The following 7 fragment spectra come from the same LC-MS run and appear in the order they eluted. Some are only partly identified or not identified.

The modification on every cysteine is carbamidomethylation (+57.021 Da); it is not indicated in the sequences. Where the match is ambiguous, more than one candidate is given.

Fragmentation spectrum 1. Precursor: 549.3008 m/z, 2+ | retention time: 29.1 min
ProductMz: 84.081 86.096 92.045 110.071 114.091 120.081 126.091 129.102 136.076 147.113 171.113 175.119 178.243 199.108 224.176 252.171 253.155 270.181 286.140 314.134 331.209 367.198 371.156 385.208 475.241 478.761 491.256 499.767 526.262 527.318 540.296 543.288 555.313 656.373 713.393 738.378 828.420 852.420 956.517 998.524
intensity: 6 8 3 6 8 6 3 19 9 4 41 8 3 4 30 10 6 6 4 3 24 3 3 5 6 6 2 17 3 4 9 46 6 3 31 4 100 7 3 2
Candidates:
#1 (ac)-VKDGLPDGVR: strong, 85%
#2 something else: very weak, 15%
PTMs: acetylation on the N-terminus
Chemical formula: C47H80N14O16
Intensity explained: 72%
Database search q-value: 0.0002
Stretches of unproven order: P6-D7, G8-V9
Fragment annotation:
175.12	y1
331.21	y3
543.29	y5
656.37	y6
713.39	y7
828.42	y8
956.52	y9
478.76	y9++
270.18	b2
385.21	b3
555.31	b5
526.26	y5-NH3
252.17	b2-H2O
253.16	b2-NH3
367.20	b3-H2O
114.09	a1
527.32	a5
540.30	prec-H2O++
171.11	internal-GL
286.14	internal-DGL
84.08	immonium K-NH3
86.10	immonium L/I

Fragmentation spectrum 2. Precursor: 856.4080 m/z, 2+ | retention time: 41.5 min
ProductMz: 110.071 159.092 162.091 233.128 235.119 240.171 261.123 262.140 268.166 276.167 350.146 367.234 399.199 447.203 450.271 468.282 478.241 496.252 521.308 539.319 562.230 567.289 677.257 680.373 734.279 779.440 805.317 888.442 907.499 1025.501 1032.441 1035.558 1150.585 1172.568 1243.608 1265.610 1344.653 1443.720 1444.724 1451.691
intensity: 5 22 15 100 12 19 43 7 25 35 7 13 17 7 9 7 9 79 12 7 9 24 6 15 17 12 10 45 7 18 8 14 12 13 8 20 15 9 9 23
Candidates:
#1 (+26)-AYWDDGAQVLAPHDK: strong, 90%
PTMs: an acetaldehyde adduct on the N-terminus
Intensity explained: 65%
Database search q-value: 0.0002
Stretches of unproven order: A1-Y2, D14-K15
Fragment annotation:
262.14	y2
399.20	y3
496.25	y4
567.29	y5
680.37	y6
779.44	y7
907.50	y8
1035.56	y10
1150.59	y11
1265.61	y12
1451.69	y13
261.12	b2
447.20	b3
562.23	b4
677.26	b5
734.28	b6
805.32	b7
1032.44	b9
478.24	y4-H2O
233.13	a2
235.12	internal-PH
350.15	internal-PHD
110.07	immonium H
159.09	immonium W

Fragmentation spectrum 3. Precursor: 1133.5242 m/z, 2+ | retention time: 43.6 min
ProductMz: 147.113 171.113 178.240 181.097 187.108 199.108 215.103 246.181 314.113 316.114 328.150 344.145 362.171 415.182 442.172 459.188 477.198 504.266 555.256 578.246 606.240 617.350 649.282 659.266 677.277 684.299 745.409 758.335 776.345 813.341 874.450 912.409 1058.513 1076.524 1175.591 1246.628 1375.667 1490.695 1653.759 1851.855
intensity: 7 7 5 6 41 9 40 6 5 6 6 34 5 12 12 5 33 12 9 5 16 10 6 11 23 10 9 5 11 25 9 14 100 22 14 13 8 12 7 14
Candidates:
#1 DVEAPTYDEAVW(ox)EQIEEVK: strong, 90%
PTMs: oxidation on W12
Chemical formula: C100H148N22O38
Intensity explained: 81%
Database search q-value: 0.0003
Stretches of unproven order: D1-V2, P5-T6
Fragment annotation:
147.11	y1
246.18	y2
504.27	y4
617.35	y5
745.41	y6
874.45	y7
1076.52	y8
1175.59	y9
1246.63	y10
1375.67	y11
1490.70	y12
1653.76	y13
1851.86	y15
215.10	b2
344.15	b3
415.18	b4
776.35	b7
1058.51	y8-H2O
758.34	b7-H2O
187.11	a2
171.11	internal-AV
181.10	internal-PT-H2O
199.11	internal-PT
316.11	internal-DEA
362.17	internal-PTY
477.20	internal-PTYD
606.24	internal-PTYDE
677.28	internal-PTYDEA

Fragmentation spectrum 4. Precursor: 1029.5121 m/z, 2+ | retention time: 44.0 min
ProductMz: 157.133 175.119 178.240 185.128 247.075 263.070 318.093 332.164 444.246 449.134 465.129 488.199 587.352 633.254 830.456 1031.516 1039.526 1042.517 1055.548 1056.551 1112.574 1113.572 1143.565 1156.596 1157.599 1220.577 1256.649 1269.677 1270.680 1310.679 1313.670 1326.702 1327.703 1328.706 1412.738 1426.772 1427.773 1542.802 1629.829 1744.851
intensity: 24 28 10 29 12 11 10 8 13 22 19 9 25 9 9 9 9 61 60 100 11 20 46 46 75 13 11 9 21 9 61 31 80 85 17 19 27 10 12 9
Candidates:
#1 AIMDSDVGITPE(me)NNGELIR: very weak, 35%
#2 something else: moderate, 65%
Fragment annotation:
175.12	y1
587.35	y5
1055.55	y9
1156.60	y10
1269.68	y11
1326.70	y12
185.13	b2
633.25	b6
157.13	a2
318.09	internal-DSD
449.13	internal-MDSD

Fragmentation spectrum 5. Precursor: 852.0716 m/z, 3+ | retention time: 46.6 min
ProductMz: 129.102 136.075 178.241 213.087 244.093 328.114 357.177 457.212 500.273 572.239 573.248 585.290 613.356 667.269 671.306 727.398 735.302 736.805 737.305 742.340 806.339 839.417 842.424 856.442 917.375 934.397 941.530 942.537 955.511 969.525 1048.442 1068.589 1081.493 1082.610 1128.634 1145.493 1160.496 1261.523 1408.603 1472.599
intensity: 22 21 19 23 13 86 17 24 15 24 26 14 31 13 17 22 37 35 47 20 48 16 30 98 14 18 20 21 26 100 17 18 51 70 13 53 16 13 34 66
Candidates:
#1 KE(me)DLLNEIIPDDPNQAYDM(ox)YK: moderate, 70%
#2 KED(me)LLNEIIPDDPNQAYDM(ox)YK: very weak, 20%
Positional isomers that this scan does not fully resolve.
Fragment annotation, assuming the first:
457.21	y3
572.24	y4
735.30	y5
806.34	y6
934.40	y7
1048.44	y8
1145.49	y9
573.25	y9++
1472.60	y12
736.81	y12++
500.27	b4
613.36	b5
727.40	b6
856.44	b7
969.53	b8
1082.61	b9
129.10	y1-H2O
671.31	y5-CH4SO
742.34	y6-CH4SO
917.38	y7-NH3
1081.49	y9-CH4SO
1408.60	y12-CH4SO
839.42	b7-NH3
941.53	a8
213.09	internal-PD
244.09	internal-NE
328.11	internal-PDD
357.18	internal-LNE
667.27	internal-PDDPNQ
136.08	immonium Y
737.31	y12++ 13C
942.54	a8 13C

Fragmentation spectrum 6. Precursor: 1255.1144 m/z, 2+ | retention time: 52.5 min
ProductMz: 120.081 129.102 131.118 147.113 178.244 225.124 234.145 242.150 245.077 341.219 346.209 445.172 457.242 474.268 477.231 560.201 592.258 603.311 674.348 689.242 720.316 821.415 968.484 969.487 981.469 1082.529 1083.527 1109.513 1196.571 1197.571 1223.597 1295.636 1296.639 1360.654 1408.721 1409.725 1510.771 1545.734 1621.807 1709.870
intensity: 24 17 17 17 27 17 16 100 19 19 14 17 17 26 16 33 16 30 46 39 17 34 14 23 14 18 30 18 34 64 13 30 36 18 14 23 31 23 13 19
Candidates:
#1 LQVSNEEAQTLVN(deam)NFFAEQQAK: moderate, 70%
#2 LQVSNEEAQTLVNN(deam)FFAEQQAK: very weak, 15%
#3 something else: very weak, 15%
Positional isomers that this scan does not fully resolve.
Fragment annotation, assuming the first:
147.11	y1
346.21	y3
474.27	y4
603.31	y5
674.35	y6
821.42	y7
968.48	y8
1082.53	y9
242.15	b2
341.22	b3
129.10	y1-H2O
457.24	y4-NH3
225.12	b2-NH3
981.47	b9-H2O
1196.57	b11-NH3
120.08	immonium F

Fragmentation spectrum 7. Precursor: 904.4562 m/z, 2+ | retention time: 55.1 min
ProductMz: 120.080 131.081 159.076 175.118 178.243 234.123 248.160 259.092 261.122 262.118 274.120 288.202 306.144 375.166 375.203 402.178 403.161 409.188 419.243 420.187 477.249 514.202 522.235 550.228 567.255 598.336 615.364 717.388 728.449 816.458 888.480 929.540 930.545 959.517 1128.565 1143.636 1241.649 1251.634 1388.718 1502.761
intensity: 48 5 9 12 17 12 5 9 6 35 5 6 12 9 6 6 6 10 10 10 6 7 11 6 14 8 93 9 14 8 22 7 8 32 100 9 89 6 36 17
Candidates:
#1 SAFNFIH(ox)ACIPVM(ox)LR: very weak, 35%
#2 SAFNFIHACIP(ox)VM(ox)LR: very weak, 20%
#3 SAFNFIH(ox)ACIP(ox)VMLR: very weak, 15%
#4 something else: very weak, 30%
Positional isomers that this scan does not fully resolve.
Fragment annotation, assuming the first:
175.12	y1
288.20	y2
1128.57	y9
1241.65	y10
1388.72	y11
1502.76	y12
159.08	b2
306.14	b3
420.19	b4
567.26	b5
402.18	b4-H2O
403.16	b4-NH3
550.23	b5-NH3
131.08	a2
234.12	internal-FN-CO
262.12	internal-FN
274.12	internal-CI
375.20	internal-NFI
409.19	internal-FNF
120.08	immonium F

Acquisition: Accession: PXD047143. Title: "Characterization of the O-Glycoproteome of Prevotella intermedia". The material is from Prevotella intermedia ATCC 25611 = DSM 20706. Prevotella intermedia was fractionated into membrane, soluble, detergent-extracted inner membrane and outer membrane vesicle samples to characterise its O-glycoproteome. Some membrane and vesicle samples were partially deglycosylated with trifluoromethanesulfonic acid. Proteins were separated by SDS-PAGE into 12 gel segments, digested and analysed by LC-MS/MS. Experimental condition: strain: ATCC 25611. Cleaved with trypsin. Peptides were fragmented with HCD and the spectra were recorded on Orbitrap Fusion Lumos.